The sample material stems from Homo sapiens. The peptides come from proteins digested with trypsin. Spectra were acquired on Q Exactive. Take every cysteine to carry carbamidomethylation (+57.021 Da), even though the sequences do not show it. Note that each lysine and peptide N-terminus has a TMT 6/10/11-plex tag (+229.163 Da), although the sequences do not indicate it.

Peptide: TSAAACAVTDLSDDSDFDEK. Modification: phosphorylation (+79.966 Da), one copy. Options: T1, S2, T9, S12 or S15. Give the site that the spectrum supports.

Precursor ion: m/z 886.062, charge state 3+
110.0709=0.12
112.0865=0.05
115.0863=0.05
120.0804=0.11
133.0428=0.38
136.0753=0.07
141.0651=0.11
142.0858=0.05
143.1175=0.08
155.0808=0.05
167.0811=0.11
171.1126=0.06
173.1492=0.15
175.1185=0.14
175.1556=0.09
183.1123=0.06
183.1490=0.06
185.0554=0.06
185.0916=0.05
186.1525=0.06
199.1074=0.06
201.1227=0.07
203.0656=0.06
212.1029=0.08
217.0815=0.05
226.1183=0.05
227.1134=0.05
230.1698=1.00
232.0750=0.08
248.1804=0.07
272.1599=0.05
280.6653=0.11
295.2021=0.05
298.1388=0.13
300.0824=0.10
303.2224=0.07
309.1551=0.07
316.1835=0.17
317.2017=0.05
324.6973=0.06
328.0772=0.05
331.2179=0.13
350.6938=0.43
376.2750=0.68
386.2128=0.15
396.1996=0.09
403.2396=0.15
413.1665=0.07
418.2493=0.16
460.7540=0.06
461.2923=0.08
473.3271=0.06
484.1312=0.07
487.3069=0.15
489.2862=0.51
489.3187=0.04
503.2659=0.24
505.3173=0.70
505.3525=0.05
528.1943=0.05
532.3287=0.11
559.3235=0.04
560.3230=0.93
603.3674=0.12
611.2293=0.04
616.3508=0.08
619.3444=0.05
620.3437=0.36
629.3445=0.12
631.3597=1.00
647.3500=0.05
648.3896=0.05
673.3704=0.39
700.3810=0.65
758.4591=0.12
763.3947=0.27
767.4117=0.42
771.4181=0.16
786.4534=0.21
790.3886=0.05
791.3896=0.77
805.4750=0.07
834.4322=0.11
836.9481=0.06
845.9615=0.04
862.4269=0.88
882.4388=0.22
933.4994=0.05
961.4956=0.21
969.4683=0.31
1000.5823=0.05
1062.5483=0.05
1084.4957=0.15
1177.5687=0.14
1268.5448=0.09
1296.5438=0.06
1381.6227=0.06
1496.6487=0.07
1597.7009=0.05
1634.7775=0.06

The location is S12: TSAAACAVTDLS[Phospho]DDSDFDEK. Agreement with b9 at 1062.5483 and b10 at 1177.5687 is found for S12 but not for T9. Placement on S12 fits y6 at 969.4683 and y7 at 1084.4957; placement on S15 does not. b4 at 560.3230, b5 at 631.3597 and b7 at 862.4269: consistent with S12, not with S2.

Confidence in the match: 99%
Ions assigned: y1 at 376.2750, y2 at 505.3173, y3 at 620.3437, y4 at 767.4117, y5 at 882.4388, y6 at 969.4683, y7 at 1084.4957, b1 at 331.2179, b2 at 418.2493, b3 at 489.2862, b4 at 560.3230, b5 at 631.3597, b6 at 791.3896, b7 at 862.4269, b8 at 961.4956, b9 at 1062.5483, b10 at 1177.5687, y2-H2O at 487.3069, y9-H3PO4 at 1268.5448, y10-H3PO4 at 1381.6227, y11-H3PO4 at 1496.6487, y12-H3PO4 at 1597.7009, a1 at 303.2224, a3 at 461.2923, a4 at 532.3287, a5 at 603.3674, a6 at 763.3947, a7 at 834.4322, a8 at 933.4994, AV-CO internal at 143.1175, AV internal at 171.1126, VT-H2O internal at 183.1123, DS-H2O internal at 185.0554, VT internal at 201.1227, DS internal at 203.0656, TD internal at 217.0815, AC internal at 232.0750, AVT internal at 272.1599, immonium F at 120.0804, immonium C(cam) at 133.0428, tag ion at 230.1698